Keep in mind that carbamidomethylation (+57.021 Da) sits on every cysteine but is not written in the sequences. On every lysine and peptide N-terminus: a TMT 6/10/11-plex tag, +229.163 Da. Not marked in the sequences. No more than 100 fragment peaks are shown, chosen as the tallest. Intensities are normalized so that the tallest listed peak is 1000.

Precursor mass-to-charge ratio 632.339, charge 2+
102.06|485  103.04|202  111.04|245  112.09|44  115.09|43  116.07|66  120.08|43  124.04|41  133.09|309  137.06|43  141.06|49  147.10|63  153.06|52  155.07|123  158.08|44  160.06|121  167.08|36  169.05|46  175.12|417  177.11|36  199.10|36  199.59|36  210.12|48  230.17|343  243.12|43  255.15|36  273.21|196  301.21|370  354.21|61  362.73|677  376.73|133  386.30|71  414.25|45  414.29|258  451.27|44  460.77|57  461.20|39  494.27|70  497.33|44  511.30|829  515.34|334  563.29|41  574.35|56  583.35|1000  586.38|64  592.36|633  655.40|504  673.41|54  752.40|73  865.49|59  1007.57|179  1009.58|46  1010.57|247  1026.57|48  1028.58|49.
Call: ALTAS[Phospho]PPAAR
Chance of being right: 99%
Modified residues: phosphorylation on S5
Calculated monoisotopic mass: 1262.6587 Da
Intensity explained: 51%
From protein: SH3 and multiple ankyrin repeat domains protein 1 (Shank1, D3YZU1)
Position in protein: 1438-1447
Neutral mass: 1262.663 Da
What each peak is:
- 112.09: Imm-R-NH3
- 175.12: y1
- 230.17: cleaved tag
- 273.21: a1
- 301.21: b1
- 386.30: a2
- 414.25: y4
- 414.29: b2
- 494.27: y5-NH3
- 497.33: b3-H2O
- 511.30: y5
- 515.34: b3
- 583.35: p-H3PO4(2+)
- 586.38: b4
- 655.40: b5-H3PO4
- 752.40: y8-H3PO4
- 865.49: y9-H3PO4

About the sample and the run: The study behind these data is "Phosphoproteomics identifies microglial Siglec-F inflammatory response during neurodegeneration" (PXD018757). The analysed material came from Mus musculus. Sample conditions: method: TMT labelled, phosphopeptide enrichment, LC-MS/MS. Digested with trypsin. Fragmentation mode: HCD.